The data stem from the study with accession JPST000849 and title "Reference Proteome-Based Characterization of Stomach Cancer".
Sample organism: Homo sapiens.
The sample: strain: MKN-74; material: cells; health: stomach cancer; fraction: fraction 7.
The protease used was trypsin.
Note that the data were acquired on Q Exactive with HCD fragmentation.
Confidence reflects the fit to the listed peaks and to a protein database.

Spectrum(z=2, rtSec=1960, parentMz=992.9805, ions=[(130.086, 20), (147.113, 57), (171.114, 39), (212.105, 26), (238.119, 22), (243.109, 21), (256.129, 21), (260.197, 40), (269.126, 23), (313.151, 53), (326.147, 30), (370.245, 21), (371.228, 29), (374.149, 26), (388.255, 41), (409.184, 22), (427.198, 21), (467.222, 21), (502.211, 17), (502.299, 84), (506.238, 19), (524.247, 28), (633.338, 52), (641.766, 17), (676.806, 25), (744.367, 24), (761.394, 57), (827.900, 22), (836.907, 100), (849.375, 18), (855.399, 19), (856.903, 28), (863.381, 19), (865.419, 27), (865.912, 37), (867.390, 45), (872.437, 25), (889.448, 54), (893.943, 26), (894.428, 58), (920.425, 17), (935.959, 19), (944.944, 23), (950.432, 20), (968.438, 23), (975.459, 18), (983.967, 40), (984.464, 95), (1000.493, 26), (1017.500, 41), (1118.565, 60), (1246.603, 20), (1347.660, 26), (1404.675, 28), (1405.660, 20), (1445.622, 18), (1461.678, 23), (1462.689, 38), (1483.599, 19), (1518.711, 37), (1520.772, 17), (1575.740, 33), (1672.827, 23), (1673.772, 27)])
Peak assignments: y_1 +K at 147.113 | y_2 +L at 260.197 | y_3 +Q at 388.255 | y_4 +N at 502.299 | y_5 +M at 633.338 | y_6 +Q at 761.394 | y_7 +Q at 889.448 | y_8 +Q at 1017.500 | y_9 +T at 1118.565 | y_10 +Q at 1246.603 | y_11 +T at 1347.660 | y_12 +G at 1404.675 | y_14 +GG at 1518.711 | y_15 +G at 1575.740 | y_16 +P at 1672.827 | y_16++ at 836.907 | y_17++ +G at 865.419 | y_18++ +G at 893.943 | b_3 +PTG at 256.129 | b_4 +G at 313.151 | b_6 +PG at 467.222 | b_7 +G at 524.247 | b_11 at 867.390 | b_12 +T at 968.438 | y_1-NH3 at 130.086 | y_3-H2O at 370.245 | y_3-NH3 at 371.228 | y_6-NH3 at 744.367 | y_7-NH3 at 872.437 | y_8-NH3 at 1000.493 | y_16-H2O++ at 827.900 | y_17-NH3++ at 856.903 | b_3-H2O at 238.119 | b_7-H2O at 506.238 | b_11-H2O at 849.375 | b_12-H2O at 950.432 | a_2 at 171.114 | precursor-H2O++ at 983.967 | precursor-NH3++ at 984.464 | internal NQ at 243.109 | internal GGPG at 269.126 | internal PGGGG at 326.147 | internal QMN at 374.149 | internal QQMN at 502.211
Leading candidate: PTGGPGGGGTQTQQQMNQLK [high, 99%]
PTMs: none
Chemical formula: C80H133N27O30S
Theoretical neutral mass: 1983.9432 Da
Explained intensity: 76%
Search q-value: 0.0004
Source protein: Probable ATP-dependent RNA helicase DDX6 (DDX6, P26196)
Location: 27-46